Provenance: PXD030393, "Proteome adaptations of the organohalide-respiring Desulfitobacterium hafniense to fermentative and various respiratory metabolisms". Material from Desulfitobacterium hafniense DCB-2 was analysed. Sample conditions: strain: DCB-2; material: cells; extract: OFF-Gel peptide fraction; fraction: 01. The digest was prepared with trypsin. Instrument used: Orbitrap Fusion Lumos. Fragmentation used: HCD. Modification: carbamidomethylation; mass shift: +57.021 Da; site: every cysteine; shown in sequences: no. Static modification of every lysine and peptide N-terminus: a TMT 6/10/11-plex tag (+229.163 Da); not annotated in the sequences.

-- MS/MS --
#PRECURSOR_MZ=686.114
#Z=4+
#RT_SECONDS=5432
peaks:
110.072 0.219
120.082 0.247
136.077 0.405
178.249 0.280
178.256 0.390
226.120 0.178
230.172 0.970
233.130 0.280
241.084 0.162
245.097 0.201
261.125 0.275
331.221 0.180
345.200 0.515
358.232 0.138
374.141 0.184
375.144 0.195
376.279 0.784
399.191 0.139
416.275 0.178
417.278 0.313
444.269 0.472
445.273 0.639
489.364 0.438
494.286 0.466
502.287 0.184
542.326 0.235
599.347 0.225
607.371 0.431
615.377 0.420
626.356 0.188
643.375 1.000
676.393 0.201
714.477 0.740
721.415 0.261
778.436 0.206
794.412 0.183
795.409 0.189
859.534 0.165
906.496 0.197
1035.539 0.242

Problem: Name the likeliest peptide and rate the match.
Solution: TYINGQEVEEPYVM(ox)EPQIK
Confidence: 99%

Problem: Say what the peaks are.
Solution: y1 = 376.279 | y2 = 489.364 | y4 = 714.477 | b1 = 331.221 | b2 = 494.286 | b3 = 607.371 | b4 = 721.415 | b5 = 778.436 | b6 = 906.496 | b7 = 1035.539 | y11-H2O 2+ = 795.409 | int(M(ox)EP) = 374.141 | imm. Y = 136.077 | cleaved tag = 230.172

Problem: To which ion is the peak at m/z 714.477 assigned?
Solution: The ion observed at m/z 714.477 is y4. It represents the last 4 residues (PQIK), charge 1+.

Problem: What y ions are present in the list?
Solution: y1, y2 and y4.

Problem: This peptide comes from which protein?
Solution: Signal peptidase I (Dhaf_2722, B8FWD6), residues 117 to 135.